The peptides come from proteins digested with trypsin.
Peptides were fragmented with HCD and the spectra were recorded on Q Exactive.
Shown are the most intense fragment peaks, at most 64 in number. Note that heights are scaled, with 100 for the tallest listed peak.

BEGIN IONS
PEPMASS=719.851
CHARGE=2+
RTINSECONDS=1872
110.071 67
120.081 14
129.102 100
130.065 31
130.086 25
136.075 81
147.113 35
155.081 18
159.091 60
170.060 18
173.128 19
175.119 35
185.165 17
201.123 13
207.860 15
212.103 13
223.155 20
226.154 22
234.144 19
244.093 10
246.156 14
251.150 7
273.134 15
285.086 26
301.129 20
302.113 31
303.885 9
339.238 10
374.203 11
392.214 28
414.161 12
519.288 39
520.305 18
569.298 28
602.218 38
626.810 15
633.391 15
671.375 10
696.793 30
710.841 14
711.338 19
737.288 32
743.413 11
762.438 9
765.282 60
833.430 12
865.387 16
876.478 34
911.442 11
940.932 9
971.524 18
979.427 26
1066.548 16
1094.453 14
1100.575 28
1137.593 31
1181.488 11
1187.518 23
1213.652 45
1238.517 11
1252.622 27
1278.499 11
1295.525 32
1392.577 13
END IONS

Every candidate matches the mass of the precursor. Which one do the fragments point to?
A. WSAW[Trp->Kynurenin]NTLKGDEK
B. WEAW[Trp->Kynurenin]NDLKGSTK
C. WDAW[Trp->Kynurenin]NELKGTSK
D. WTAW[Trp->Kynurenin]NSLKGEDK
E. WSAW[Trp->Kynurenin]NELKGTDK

The answer is C, WDAW[Trp->Kynurenin]NELKGTSK. Tally of matched b and y ions: 3 for A, 6 for B, 13 for C, 3 for D and 3 for E.

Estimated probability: 90%
Marked peaks: y1-H2O (129.102); imm W (159.091); y1 (147.113); y8 (876.478); y10 (1137.593); b2 (302.113); y4 (392.214); y10++ (569.298); y11 (1252.622); y1-NH3 (130.086); precursor-NH3++ (711.338); y2 (234.144); y5 (520.305); y9 (1066.548); y11++ (626.810); y6 (633.391); precursor-H2O++ (710.841); y4-H2O (374.203); y7 (762.438)